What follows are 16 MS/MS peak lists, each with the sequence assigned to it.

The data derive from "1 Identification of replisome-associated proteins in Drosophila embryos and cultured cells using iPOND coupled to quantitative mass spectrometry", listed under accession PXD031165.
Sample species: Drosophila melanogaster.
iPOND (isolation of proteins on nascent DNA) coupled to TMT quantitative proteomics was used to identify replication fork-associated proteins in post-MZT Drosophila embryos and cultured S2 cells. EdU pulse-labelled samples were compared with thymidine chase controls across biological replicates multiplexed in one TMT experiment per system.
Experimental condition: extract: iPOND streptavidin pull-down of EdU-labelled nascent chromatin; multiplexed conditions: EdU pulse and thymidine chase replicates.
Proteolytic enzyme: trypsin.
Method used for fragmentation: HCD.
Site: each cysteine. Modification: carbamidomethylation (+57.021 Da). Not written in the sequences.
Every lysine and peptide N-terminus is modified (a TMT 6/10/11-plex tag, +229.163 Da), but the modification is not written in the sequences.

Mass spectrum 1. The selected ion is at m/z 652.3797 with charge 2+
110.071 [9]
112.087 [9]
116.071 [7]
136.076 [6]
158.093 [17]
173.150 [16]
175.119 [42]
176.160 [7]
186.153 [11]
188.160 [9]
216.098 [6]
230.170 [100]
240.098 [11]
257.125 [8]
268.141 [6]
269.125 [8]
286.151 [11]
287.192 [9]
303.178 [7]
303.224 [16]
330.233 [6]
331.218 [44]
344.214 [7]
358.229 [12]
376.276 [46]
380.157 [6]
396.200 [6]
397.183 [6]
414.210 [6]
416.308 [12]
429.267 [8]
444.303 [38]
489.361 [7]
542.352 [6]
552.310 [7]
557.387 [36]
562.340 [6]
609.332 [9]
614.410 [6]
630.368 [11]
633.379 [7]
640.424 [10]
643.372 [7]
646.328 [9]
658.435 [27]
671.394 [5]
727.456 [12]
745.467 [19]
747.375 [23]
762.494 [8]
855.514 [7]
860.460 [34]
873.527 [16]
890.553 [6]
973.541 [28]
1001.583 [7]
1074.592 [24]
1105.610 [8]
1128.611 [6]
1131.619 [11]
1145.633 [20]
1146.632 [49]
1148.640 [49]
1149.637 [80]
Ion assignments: 112.087 = immonium R-NH3, 158.093 = y1-NH3, 175.119 = y1, 230.170 = intact tag, 286.151 = y2-NH3, 303.178 = y2, 303.224 = a1, 331.218 = b1, 414.210 = y3-NH3, 416.308 = a2, 444.303 = b2, 557.387 = b3, 640.424 = b4-H2O, 643.372 = parent-H2O²⁺, 646.328 = y5, 658.435 = b4, 727.456 = b5-H2O, 745.467 = b5, 747.375 = y6, 855.514 = b6-H2O, 860.460 = y7, 873.527 = b6, 973.541 = y8, 1001.583 = b7
Proposed sequence: TILTSQQQR
ID confidence: 99%

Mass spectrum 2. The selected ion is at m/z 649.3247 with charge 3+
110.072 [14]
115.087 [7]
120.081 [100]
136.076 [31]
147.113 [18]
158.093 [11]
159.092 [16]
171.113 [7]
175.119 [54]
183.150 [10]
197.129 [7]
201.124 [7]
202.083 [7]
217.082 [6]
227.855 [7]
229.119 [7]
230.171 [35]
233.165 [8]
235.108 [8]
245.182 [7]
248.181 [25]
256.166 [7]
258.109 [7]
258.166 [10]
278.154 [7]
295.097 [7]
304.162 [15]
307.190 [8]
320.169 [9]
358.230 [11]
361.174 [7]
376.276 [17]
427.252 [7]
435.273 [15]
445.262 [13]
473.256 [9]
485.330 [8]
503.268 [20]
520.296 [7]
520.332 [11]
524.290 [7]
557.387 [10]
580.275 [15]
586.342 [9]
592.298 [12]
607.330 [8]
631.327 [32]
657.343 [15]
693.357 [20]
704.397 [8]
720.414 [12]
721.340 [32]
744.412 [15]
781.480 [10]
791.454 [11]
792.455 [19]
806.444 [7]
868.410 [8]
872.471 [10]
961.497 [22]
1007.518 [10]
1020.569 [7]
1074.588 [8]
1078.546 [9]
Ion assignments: 120.081 = immonium F, 158.093 = y1-NH3, 175.119 = y1, 230.171 = intact tag, 304.162 = y2, 358.230 = b1, 427.252 = b2-H2O, 445.262 = b2, 580.275 = y4, 592.298 = b3, 657.343 = b4-CH4SO, 693.357 = y5, 721.340 = b4, 806.444 = y6, 868.410 = b5, 1007.518 = y8, 1078.546 = y9
Proposed sequence: QSM[Oxidation]EFASNLLFEER
ID confidence: 99%
Taxon: Drosophila melanogaster

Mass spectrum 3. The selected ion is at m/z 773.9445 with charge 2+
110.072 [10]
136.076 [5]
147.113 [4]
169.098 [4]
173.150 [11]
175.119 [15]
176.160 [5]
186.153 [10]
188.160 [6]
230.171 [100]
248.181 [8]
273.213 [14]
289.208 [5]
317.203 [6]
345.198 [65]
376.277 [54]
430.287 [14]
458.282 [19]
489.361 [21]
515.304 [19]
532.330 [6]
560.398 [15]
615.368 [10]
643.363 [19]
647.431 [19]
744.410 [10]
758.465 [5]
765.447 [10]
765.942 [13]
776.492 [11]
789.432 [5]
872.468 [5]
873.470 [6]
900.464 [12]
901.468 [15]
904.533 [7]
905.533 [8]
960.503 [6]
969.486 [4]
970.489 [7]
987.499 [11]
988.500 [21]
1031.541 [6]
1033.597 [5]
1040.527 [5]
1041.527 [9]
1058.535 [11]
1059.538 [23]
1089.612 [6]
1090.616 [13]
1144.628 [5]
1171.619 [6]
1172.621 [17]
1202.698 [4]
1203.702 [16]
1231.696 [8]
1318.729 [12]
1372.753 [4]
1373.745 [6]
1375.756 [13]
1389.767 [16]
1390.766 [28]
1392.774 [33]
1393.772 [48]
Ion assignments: 230.171 = intact tag, 317.203 = a1, 345.198 = b1, 376.277 = y1, 430.287 = a2, 458.282 = b2, 489.361 = y2, 515.304 = b3, 560.398 = y3, 615.368 = a4, 643.363 = b4, 647.431 = y4, 758.465 = y5-NH3, 872.468 = a6, 900.464 = b6, 904.533 = y6, 969.486 = b7-H2O, 987.499 = b7, 1040.527 = b8-H2O, 1058.535 = b8, 1089.612 = y8, 1171.619 = b9, 1202.698 = y9
Proposed sequence: DLGQEQSAIK
ID confidence: 99%
Taxon: Drosophila melanogaster

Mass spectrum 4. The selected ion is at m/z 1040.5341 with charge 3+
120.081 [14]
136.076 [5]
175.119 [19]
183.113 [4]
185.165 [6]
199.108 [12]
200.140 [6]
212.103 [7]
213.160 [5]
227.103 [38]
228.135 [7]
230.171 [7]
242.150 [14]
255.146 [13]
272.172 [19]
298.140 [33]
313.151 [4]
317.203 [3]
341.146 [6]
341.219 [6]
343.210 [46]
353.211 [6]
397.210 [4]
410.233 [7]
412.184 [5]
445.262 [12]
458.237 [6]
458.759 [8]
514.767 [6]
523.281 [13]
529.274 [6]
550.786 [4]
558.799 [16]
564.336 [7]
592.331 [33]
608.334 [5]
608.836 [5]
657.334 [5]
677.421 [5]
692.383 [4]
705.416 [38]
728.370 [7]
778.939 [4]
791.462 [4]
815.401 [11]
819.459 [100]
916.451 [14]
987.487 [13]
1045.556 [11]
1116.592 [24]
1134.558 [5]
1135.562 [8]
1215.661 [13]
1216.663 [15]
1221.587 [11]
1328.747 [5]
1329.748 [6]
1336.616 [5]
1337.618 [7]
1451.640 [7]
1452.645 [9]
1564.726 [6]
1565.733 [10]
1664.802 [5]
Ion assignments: 120.081 = immonium F, 175.119 = y1, 185.165 = internal-VL-CO, 199.108 = internal-PE-CO, 200.140 = internal-IN-CO, 212.103 = internal-NP, 213.160 = internal-VL, 227.103 = internal-PE, 228.135 = internal-IN, 230.171 = intact tag, 242.150 = internal-LQ, 255.146 = y2-NH3, 272.172 = y2, 298.140 = internal-PEA, 317.203 = b1, 341.146 = internal-NPE, 341.219 = internal-VLQ, 343.210 = y3, 397.210 = internal-PEAV, 412.184 = internal-NPEA, 445.262 = b2, 458.237 = y4, 529.274 = y5, 564.336 = a3, 592.331 = b3, 657.334 = y6, 677.421 = a4, 705.416 = b4, 728.370 = y7, 791.462 = a5, 815.401 = y8, 819.459 = b5, 916.451 = y9, 987.487 = y10, 1045.556 = b7, 1116.592 = b8, 1134.558 = y11, 1215.661 = b9, 1216.663 = b9 isotope, 1221.587 = y12, 1328.747 = b10, 1329.748 = b10 isotope, 1336.616 = y13, 1337.618 = y13 isotope, 1451.640 = y14, 1452.645 = y14 isotope, 1564.726 = y15, 1565.733 = y15 isotope
Proposed sequence: SQFINPEAVLQVLDDSFATSAQADAPR
ID confidence: 99%

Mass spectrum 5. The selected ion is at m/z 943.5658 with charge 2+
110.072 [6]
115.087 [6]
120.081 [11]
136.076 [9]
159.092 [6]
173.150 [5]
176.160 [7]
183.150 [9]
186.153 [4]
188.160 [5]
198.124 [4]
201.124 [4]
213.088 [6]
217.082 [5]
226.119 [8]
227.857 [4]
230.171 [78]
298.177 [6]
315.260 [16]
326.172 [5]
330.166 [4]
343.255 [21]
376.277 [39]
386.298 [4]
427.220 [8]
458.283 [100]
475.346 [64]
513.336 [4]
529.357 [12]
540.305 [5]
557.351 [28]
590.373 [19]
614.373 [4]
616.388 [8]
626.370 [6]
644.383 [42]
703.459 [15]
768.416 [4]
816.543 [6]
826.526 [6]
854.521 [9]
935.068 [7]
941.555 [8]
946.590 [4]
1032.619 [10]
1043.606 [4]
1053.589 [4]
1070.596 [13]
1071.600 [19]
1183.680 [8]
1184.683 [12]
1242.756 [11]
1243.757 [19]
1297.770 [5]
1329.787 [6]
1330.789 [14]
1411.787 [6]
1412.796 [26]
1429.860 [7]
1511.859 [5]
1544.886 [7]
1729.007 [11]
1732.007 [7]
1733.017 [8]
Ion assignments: 201.124 = internal-IS, 217.082 = internal-SE, 230.171 = intact tag, 298.177 = internal-SPI, 315.260 = a1, 330.166 = internal-ISE, 343.255 = b1, 376.277 = y1, 427.220 = internal-PISE, 458.283 = b2, 475.346 = y2, 529.357 = a3, 540.305 = internal-PISEI, 557.351 = b3, 590.373 = y3, 616.388 = a4, 626.370 = b4-H2O, 644.383 = b4, 703.459 = y4, 816.543 = y5, 826.526 = a6, 854.521 = b6, 941.555 = b7, 1032.619 = y7, 1070.596 = b8, 1183.680 = b9, 1184.683 = b9 isotope, 1242.756 = y9, 1329.787 = y10, 1411.787 = b11
Proposed sequence: LDVSPISEIIDVK
ID confidence: 99%
Taxon: Drosophila melanogaster

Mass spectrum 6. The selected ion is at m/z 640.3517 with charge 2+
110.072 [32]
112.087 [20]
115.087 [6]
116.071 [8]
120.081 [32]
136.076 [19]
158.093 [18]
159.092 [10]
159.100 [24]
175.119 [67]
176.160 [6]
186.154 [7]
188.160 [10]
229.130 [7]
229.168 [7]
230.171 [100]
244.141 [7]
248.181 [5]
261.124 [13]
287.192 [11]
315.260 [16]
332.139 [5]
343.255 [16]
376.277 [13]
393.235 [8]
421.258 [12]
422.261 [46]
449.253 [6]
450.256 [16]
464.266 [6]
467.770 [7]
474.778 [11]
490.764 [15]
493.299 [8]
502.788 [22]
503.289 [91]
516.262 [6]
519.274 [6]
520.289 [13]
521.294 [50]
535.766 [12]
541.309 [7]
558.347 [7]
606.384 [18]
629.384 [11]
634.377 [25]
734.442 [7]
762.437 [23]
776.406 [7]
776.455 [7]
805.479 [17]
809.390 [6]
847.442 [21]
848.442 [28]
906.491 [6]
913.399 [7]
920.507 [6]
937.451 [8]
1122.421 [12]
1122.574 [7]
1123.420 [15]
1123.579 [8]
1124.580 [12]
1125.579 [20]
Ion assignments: 112.087 = immonium R-NH3, 120.081 = immonium F, 158.093 = y1-NH3, 175.119 = y1, 230.171 = intact tag, 315.260 = a1, 343.255 = b1, 558.347 = b3, 629.384 = b4, 776.455 = b5, 809.390 = y7, 937.451 = y8
Proposed sequence: IQSAFQSNR
ID confidence: 99%
Taxon: Drosophila melanogaster

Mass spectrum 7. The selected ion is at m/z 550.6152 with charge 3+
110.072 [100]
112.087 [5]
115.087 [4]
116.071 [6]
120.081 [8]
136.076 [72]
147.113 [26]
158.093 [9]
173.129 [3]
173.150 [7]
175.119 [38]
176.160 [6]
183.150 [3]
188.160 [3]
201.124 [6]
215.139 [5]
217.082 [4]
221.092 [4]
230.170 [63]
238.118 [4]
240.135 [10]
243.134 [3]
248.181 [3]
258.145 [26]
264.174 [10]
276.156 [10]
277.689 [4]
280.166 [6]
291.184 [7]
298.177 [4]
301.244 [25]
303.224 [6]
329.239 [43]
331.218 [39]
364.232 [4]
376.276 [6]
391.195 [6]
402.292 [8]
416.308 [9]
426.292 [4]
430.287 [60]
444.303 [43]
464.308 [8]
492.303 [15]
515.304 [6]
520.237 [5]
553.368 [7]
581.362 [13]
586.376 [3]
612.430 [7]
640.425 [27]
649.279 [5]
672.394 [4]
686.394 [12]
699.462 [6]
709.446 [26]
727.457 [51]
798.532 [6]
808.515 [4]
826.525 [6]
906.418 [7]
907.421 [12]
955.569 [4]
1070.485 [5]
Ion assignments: 110.072 = immonium H, 112.087 = immonium R-NH3, 136.076 = immonium Y, 158.093 = y1-NH3, 175.119 = y1, 230.170 = intact tag, 240.135 = internal-GSL-H2O, 258.145 = internal-GSL, 291.184 = b3²⁺, 303.224 = a1, 331.218 = b1, 391.195 = y3, 416.308 = a2, 426.292 = b2-H2O, 444.303 = b2, 520.237 = y4, 553.368 = a3, 581.362 = b3, 649.279 = y5, 906.418 = y8
Proposed sequence: TLHYGSLEESER
ID confidence: 99%
Taxon: Drosophila melanogaster

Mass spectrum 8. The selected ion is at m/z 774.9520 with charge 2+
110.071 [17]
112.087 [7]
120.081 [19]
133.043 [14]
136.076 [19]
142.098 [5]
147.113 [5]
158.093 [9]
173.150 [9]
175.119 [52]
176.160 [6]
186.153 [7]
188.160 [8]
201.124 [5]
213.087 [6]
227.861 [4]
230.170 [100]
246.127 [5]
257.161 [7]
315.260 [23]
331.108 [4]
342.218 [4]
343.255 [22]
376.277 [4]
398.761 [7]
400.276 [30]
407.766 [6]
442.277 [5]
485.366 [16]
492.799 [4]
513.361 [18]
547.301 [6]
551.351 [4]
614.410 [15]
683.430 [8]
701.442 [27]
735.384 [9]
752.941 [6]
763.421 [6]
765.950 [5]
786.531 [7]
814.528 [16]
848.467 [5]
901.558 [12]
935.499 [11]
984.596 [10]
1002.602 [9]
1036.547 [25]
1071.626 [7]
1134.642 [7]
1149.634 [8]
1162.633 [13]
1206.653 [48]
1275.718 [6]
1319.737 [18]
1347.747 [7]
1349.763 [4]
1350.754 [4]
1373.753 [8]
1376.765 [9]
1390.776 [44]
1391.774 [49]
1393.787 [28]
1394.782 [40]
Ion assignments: 112.087 = immonium R-NH3, 133.043 = immonium C(cam), 158.093 = y1-NH3, 175.119 = y1, 201.124 = internal-SI, 230.170 = intact tag, 257.161 = y2-NH3, 315.260 = a1, 343.255 = b1, 400.276 = b2, 485.366 = a3, 513.361 = b3, 547.301 = y4, 614.410 = b4, 683.430 = b5-H2O, 701.442 = b5, 735.384 = y6, 765.950 = parent-H2O²⁺, 786.531 = a6, 814.528 = b6, 848.467 = y7, 901.558 = b7, 935.499 = y8, 984.596 = b8-H2O, 1002.602 = b8, 1036.547 = y9, 1134.642 = a9, 1149.634 = y10, 1162.633 = b9, 1206.653 = y11, 1275.718 = b10
Proposed sequence: LGITSISTCLVR
ID confidence: 99%
Taxon: Drosophila melanogaster

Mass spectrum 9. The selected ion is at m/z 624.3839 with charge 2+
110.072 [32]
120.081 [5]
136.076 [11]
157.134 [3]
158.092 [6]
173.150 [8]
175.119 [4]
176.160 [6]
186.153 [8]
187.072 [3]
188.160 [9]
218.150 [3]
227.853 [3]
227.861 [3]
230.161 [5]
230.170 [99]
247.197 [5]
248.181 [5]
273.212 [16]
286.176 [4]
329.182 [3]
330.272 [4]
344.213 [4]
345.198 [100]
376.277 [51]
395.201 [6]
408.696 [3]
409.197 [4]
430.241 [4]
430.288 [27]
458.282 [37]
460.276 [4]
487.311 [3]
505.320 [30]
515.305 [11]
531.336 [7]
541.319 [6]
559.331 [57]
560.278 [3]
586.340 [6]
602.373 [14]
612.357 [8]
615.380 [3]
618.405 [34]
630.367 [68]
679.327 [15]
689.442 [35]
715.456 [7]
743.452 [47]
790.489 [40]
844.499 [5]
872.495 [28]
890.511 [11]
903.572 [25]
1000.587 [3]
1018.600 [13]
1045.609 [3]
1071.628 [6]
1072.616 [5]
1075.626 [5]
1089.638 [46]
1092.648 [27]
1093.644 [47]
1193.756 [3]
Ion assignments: 230.170 = intact tag, 286.176 = internal-ITA, 345.198 = b1, 376.277 = y1, 430.288 = a2, 458.282 = b2, 487.311 = y2-H2O, 505.320 = y2, 531.336 = a3, 541.319 = b3-H2O, 559.331 = b3, 602.373 = a4, 612.357 = b4-H2O, 615.380 = parent-H2O²⁺, 618.405 = y3, 630.367 = b4, 689.442 = y4, 715.456 = a5, 743.452 = b5, 790.489 = y5, 844.499 = a6, 872.495 = b6, 903.572 = y6
Proposed sequence: DITALEK
ID confidence: 95%

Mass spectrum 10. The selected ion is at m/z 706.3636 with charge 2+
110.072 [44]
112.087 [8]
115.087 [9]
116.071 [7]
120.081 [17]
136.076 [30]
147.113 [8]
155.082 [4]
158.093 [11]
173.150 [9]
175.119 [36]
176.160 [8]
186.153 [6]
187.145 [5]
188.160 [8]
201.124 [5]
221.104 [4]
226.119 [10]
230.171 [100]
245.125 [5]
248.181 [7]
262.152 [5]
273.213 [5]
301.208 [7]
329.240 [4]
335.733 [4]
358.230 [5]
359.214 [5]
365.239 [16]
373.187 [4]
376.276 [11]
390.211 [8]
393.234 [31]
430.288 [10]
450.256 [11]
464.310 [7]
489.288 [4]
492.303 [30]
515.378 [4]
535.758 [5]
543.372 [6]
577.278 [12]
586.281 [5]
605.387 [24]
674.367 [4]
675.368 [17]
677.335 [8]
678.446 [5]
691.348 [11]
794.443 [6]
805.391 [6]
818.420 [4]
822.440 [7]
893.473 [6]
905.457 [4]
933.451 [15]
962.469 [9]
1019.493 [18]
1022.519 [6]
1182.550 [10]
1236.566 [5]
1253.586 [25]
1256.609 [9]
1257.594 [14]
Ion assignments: 112.087 = immonium R-NH3, 120.081 = immonium F, 136.076 = immonium Y, 158.093 = y1-NH3, 175.119 = y1, 230.171 = intact tag, 245.125 = y2-NH3, 262.152 = y2, 365.239 = a1, 373.187 = y3-NH3, 390.211 = y3, 393.234 = b1, 450.256 = b2, 675.368 = b4, 794.443 = a5, 822.440 = b5, 893.473 = b6, 962.469 = y8, 1019.493 = y9, 1022.519 = b7
Proposed sequence: YGPQFAEQSR
ID confidence: 99%
Taxon: Drosophila melanogaster

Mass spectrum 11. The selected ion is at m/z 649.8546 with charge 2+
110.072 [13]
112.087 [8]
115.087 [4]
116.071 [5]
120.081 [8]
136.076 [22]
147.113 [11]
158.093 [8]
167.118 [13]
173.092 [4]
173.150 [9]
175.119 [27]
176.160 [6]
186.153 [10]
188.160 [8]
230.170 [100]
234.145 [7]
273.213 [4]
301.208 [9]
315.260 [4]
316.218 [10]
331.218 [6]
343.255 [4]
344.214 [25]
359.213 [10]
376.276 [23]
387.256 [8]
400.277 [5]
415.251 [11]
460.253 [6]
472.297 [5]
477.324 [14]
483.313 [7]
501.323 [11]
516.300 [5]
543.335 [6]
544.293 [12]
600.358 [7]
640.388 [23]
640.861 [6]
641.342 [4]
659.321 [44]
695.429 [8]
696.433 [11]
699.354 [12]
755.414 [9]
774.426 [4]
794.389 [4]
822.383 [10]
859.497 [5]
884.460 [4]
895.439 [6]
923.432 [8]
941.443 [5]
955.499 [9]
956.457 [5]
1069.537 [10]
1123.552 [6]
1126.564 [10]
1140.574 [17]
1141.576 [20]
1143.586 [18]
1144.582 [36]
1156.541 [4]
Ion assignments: 136.076 = immonium Y, 230.170 = intact tag, 316.218 = a1, 344.214 = b1, 376.276 = y1, 387.256 = a2, 415.251 = b2, 477.324 = y2, 516.300 = a3, 544.293 = b3, 640.388 = y3, 641.342 = parent-NH3²⁺, 659.321 = b4, 755.414 = y4, 794.389 = a5, 822.383 = b5, 884.460 = y5, 895.439 = a6, 923.432 = b6, 955.499 = y6
Proposed sequence: NAEDYTK
ID confidence: 99%
Taxon: Drosophila melanogaster

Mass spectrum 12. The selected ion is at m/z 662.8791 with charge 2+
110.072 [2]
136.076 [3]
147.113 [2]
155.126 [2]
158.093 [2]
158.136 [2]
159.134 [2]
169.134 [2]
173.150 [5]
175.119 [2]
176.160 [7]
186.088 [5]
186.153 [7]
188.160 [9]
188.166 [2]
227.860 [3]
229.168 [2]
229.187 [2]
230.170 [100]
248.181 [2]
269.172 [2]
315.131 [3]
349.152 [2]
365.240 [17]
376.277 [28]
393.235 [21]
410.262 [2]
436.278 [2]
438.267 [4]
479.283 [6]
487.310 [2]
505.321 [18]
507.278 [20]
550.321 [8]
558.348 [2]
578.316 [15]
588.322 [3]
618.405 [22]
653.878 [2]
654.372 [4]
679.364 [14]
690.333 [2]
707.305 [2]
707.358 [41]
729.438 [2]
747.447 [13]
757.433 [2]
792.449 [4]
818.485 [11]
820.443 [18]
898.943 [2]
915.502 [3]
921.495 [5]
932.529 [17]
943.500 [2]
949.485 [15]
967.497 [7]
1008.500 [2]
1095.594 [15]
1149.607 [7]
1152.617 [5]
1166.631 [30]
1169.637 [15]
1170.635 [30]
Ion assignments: 136.076 = immonium Y, 158.093 = internal-NA-CO, 186.088 = internal-NA, 230.170 = intact tag, 315.131 = internal-NAE, 365.240 = a1, 376.277 = y1, 393.235 = b1, 479.283 = a2, 487.310 = y2-H2O, 505.321 = y2, 507.278 = b2, 550.321 = a3, 578.316 = b3, 618.405 = y3, 653.878 = parent-H2O²⁺, 654.372 = parent-NH3²⁺, 679.364 = a4, 690.333 = b4-NH3, 707.358 = b4, 729.438 = y4-H2O, 747.447 = y4, 792.449 = a5, 818.485 = y5, 820.443 = b5, 915.502 = y6-NH3, 921.495 = a6, 932.529 = y6, 949.485 = b6
Proposed sequence: YNAELEK
ID confidence: 99%
Taxon: Drosophila melanogaster

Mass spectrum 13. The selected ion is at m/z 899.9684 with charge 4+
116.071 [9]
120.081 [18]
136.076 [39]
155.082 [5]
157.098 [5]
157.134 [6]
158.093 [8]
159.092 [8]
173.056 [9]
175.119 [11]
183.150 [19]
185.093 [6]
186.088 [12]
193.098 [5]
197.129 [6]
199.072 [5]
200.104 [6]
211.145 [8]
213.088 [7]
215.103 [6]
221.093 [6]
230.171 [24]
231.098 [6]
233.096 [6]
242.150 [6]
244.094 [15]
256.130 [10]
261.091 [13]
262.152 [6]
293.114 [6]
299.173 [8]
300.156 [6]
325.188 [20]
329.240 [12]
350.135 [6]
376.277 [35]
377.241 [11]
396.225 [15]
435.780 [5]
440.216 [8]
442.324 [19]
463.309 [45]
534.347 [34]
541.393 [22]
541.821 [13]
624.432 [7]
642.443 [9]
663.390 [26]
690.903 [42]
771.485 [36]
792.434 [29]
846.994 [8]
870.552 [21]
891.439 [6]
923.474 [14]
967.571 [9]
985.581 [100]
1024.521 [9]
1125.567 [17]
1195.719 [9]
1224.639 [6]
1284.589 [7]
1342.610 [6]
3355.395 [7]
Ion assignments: 136.076 = immonium Y, 158.093 = internal-NA-CO, 183.150 = internal-PI-CO, 185.093 = internal-DP-CO, 186.088 = internal-NA, 193.098 = internal-GY-CO, 200.104 = internal-QA, 211.145 = internal-PI, 213.088 = internal-DP, 215.103 = internal-VD, 221.093 = internal-GY, 230.171 = intact tag, 231.098 = internal-TE, 233.096 = internal-TM, 242.150 = internal-LQ, 261.091 = internal-ME, 293.114 = internal-YE, 299.173 = internal-INA, 325.188 = internal-PIN, 329.240 = b1, 350.135 = internal-EGY, 376.277 = y1, 396.225 = internal-PINA, 440.216 = internal-DPIN, 442.324 = b2, 463.309 = y2, 534.347 = y3, 541.393 = b3, 624.432 = b4-H2O, 642.443 = b4, 663.390 = y4, 771.485 = b5, 792.434 = y5, 870.552 = b6, 923.474 = y6, 967.571 = b7-H2O, 985.581 = b7, 1024.521 = y7, 1125.567 = y8, 1195.719 = b9, 1224.639 = y9
Proposed sequence: VIVTEVDPINALQAAMEGYEVTTMEEASK
ID confidence: 99%
Taxon: Drosophila melanogaster

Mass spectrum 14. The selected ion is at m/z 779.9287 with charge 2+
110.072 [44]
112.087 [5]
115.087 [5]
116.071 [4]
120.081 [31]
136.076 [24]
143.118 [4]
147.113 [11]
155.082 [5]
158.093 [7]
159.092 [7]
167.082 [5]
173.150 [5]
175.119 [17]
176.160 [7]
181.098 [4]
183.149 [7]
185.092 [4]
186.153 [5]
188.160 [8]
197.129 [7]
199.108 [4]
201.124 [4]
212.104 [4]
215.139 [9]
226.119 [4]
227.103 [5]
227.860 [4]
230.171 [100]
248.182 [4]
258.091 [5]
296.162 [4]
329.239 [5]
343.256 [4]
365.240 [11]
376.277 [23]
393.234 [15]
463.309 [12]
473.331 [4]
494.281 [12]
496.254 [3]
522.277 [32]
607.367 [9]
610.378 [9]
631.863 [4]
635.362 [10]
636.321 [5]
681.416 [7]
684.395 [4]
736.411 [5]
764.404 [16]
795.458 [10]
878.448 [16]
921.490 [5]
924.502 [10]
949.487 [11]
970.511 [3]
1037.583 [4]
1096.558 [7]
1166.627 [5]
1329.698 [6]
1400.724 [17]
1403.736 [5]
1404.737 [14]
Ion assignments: 120.081 = immonium F, 136.076 = immonium Y, 230.171 = intact tag, 365.240 = a1, 376.277 = y1, 393.234 = b1, 463.309 = y2, 494.281 = a2, 522.277 = b2, 607.367 = a3, 610.378 = y3, 635.362 = b3, 681.416 = y4, 736.411 = a4, 764.404 = b4, 795.458 = y5, 878.448 = b5, 921.490 = a6, 924.502 = y6, 949.487 = b6, 1037.583 = y7, 1096.558 = b7, 1166.627 = y8
Proposed sequence: YEIENAFSK
ID confidence: 99%

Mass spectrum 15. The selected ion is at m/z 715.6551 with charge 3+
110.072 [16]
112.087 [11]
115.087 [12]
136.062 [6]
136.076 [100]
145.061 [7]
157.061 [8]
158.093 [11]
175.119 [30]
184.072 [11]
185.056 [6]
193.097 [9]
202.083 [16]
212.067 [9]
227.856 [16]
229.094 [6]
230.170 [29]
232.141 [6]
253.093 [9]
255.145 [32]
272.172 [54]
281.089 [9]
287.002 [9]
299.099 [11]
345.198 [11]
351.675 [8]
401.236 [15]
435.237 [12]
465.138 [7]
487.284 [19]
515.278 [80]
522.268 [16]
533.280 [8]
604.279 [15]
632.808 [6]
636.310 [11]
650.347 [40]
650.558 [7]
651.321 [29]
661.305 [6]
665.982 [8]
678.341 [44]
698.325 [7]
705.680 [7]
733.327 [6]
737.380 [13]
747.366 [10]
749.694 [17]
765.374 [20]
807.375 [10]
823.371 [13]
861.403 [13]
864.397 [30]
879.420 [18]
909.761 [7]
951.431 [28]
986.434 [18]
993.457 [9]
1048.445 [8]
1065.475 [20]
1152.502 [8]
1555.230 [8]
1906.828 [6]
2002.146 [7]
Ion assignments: 112.087 = immonium R-NH3, 136.076 = immonium Y, 145.061 = internal-SG, 158.093 = y1-NH3, 175.119 = y1, 184.072 = internal-SN-H2O, 202.083 = internal-SN, 229.094 = internal-NN, 230.170 = intact tag, 255.145 = y2-NH3, 272.172 = y2, 401.236 = b3, 435.237 = y3, 487.284 = a4, 515.278 = b4, 522.268 = y4, 636.310 = y5, 650.347 = a5, 678.341 = b5, 733.327 = y6-NH3, 737.380 = a6, 747.366 = b6-H2O, 765.374 = b6, 807.375 = y7, 861.403 = b7-H2O, 864.397 = y8, 879.420 = b7, 951.431 = y9, 993.457 = b8, 1048.445 = y10-NH3, 1065.475 = y10, 1152.502 = y11
Proposed sequence: GGGNYSNNSNSGGNNSYPR
ID confidence: 99%
Taxon: Drosophila melanogaster

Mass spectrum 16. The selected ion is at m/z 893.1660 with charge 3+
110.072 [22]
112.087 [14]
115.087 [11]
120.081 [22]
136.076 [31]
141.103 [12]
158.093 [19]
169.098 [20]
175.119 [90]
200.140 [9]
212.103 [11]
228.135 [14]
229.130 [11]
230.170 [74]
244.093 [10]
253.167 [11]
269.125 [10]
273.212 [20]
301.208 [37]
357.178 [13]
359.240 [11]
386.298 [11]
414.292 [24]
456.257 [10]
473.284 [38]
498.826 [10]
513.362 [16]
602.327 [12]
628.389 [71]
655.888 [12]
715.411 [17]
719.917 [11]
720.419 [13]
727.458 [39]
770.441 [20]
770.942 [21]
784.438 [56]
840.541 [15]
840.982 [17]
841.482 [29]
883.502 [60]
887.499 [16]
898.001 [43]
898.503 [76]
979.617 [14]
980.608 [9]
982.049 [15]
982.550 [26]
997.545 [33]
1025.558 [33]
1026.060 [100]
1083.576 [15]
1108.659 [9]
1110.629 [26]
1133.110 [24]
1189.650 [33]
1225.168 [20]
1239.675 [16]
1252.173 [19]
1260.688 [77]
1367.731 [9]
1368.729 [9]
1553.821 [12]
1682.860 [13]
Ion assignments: 112.087 = immonium R-NH3, 141.103 = internal-PA-CO, 158.093 = y1-NH3, 169.098 = internal-PA, 175.119 = y1, 200.140 = internal-IN-CO, 212.103 = internal-NP, 228.135 = internal-IN, 229.130 = y2-NH3, 230.170 = intact tag, 244.093 = internal-EN, 273.212 = a1, 301.208 = b1, 357.178 = internal-EIN, 359.240 = y3, 386.298 = a2, 414.292 = b2, 456.257 = y4-NH3, 473.284 = y4, 498.826 = b7²⁺, 513.362 = b3, 602.327 = y5, 628.389 = b4, 655.888 = b10²⁺, 715.411 = y6, 719.917 = b11²⁺, 720.419 = b11²⁺ isotope, 727.458 = b5, 784.438 = b12²⁺, 840.541 = b6, 840.982 = b13²⁺, 841.482 = b13²⁺ isotope, 883.502 = y8, 887.499 = parent-NH3³⁺, 898.001 = b14²⁺, 898.503 = b14²⁺ isotope, 979.617 = b7-NH3, 982.049 = b16²⁺, 982.550 = b16²⁺ isotope, 997.545 = y9, 1025.558 = y18²⁺, 1108.659 = b8-NH3, 1110.629 = y10, 1239.675 = y11, 1367.731 = y12, 1368.729 = y12 isotope
Proposed sequence: ALVDVLREANQEINPALENLAR
ID confidence: 99%
Taxon: Drosophila melanogaster